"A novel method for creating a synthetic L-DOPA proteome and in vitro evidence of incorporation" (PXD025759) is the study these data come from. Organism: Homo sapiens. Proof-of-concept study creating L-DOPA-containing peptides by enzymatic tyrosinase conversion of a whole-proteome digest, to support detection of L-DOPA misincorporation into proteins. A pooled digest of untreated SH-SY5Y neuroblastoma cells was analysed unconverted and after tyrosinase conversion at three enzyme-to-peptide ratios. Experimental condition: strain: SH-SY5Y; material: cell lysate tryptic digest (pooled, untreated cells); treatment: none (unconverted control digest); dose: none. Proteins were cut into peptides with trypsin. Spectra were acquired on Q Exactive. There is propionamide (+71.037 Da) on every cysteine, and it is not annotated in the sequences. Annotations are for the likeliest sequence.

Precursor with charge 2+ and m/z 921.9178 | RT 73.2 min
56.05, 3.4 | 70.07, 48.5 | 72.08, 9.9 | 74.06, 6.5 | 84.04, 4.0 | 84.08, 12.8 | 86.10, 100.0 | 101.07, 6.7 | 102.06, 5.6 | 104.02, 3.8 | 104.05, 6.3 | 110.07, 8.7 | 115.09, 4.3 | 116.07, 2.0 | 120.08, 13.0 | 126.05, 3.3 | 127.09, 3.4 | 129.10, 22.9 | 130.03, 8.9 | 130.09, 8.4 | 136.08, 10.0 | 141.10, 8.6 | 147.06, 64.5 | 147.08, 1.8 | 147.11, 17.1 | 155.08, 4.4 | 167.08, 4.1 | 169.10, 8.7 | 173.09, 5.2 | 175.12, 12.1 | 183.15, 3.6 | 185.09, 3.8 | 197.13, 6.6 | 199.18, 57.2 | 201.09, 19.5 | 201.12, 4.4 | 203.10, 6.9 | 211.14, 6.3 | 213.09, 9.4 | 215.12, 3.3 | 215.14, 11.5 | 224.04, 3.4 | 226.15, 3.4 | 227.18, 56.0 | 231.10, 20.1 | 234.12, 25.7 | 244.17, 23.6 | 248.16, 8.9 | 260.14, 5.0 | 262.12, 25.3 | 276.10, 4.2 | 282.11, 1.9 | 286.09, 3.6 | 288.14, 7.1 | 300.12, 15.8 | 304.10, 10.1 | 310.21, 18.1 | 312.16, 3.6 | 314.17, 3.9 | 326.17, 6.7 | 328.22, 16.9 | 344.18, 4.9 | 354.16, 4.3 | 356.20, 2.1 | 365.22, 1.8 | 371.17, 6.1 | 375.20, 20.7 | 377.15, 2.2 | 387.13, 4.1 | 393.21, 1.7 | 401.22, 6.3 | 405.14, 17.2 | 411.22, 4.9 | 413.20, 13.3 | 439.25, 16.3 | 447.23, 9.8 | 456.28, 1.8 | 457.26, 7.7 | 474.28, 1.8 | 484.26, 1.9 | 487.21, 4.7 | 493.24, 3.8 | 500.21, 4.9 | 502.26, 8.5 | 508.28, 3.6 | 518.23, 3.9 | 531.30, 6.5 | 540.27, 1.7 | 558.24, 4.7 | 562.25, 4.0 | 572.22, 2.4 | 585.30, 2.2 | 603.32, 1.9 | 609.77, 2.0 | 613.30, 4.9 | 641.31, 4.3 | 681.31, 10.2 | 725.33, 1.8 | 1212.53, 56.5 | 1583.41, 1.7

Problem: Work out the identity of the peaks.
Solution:
70.07  Imm-P
74.06  Imm-T
84.04  Imm-E-H2O
84.08  Imm-K-NH3
86.10  Imm-L/I
102.06  Imm-E
104.05  Imm-M
129.10  y1-H2O
130.09  y1-NH3
136.08  Imm-Y
147.11  y1
197.13  internal-LT-H2O
199.18  a2
203.10  internal-TE-CO
213.09  internal-TE-H2O
215.14  internal-LT
227.18  b2
231.10  internal-TE
248.16  y2
276.10  internal-EC-CO
286.09  internal-EC-H2O
304.10  internal-EC
310.21  b3-H2O
328.22  b3
344.18  internal-LTE
387.13  internal-TEC-H2O
393.21  y3-H2O
405.14  internal-TEC
411.22  y3
439.25  b4-H2O
457.26  b4
518.23  internal-LTEC
540.27  y4
558.24  y9(2+)
572.22  internal-PPMMD
613.30  b5-H2O
641.31  y5
1212.53  y10

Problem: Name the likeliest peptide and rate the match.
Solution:
1. LLTECPPMMDTEYTK - 0.99

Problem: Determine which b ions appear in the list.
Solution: b2, b3 and b4.

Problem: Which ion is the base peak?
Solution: m/z 86.10 is assigned as Imm-L/I, that is, the immonium ion of leucine or isoleucine.